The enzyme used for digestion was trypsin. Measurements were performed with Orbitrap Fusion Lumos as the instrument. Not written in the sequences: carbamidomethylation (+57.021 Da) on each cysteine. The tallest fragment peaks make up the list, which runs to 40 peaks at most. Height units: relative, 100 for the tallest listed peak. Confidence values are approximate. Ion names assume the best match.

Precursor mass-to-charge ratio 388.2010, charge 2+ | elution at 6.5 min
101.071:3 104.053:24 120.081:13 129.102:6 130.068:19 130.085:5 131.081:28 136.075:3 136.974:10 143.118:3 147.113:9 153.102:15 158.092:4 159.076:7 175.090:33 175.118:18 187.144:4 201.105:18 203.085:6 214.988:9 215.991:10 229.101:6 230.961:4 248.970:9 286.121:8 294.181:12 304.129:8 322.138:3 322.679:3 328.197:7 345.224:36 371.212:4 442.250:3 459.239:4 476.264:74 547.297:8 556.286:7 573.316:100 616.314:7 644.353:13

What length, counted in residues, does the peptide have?
7 residues long.

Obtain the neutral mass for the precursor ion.
(m/z − 1.00728) × 2 = 774.387 Da.

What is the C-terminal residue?
It is arginine (R).

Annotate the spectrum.
175.118 y1+; 345.224 y3+; 476.264 y4+; 573.316 y5+; 644.353 y6+; 322.679 y6++; 203.085 b2+; 158.092 y1-NH3+; 328.197 y3-NH3+; 459.239 y4-NH3+; 556.286 y5-NH3+; 175.090 a2+; 201.105 int(PM-CO); 229.101 int(PM); 286.121 int(PMG); 104.053 imm(M)

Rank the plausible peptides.
MAPMGIR 0.99

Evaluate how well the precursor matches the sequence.
The deviation from the calculated m/z of 388.2013 is -0.8 ppm.